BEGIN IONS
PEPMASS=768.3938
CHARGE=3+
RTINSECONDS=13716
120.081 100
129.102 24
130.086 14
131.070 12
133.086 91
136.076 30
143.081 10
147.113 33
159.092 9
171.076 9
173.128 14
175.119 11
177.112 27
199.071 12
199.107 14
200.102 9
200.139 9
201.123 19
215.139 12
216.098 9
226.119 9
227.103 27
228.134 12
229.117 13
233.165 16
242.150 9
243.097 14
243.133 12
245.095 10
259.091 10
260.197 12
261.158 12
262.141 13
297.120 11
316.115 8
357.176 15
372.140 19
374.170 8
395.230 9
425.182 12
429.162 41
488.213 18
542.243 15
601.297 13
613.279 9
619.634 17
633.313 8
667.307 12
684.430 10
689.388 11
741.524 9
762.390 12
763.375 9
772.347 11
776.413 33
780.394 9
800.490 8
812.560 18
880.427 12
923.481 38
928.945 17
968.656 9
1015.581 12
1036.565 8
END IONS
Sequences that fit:
#1 LENYFIPEFNLFSSNLIDK: confident
Monoisotopic mass: 2302.1522 Da; Explained intensity: 40%; Bond coverage: 10 of 18; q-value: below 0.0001; Protein match: Cyclic GMP-AMP synthase (CGAS, Q8N884); Protein positions: 480-498; Measured neutral mass: 2302.160 Da; Order not shown by the fragments: L1-E2, Y4-F5, P7-N10, S14-I17
Peak assignments: {"120.081": "imm F", "923.481": "y8", "776.413": "y7", "147.113": "y1", "136.076": "imm Y", "129.102": "y1-H2O", "488.213": "int PEFN", "357.176": "b3", "130.086": "y1-NH3", "601.297": "int PEFNL", "262.141": "y2", "425.182": "int NYF", "762.390": "y13²⁺", "215.139": "a2", "243.133": "b2", "667.307": "b5", "689.388": "y6", "780.394": "b6", "1036.565": "y9", "374.170": "int PEF"}

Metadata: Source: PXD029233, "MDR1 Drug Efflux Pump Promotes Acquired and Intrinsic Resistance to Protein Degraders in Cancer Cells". Derived from Homo sapiens. The sample: strain: SUM159; material: cancer cells; resistance: MZ1-resistant; extract: total proteome. Cleaved with trypsin. Fragmentation mode: HCD.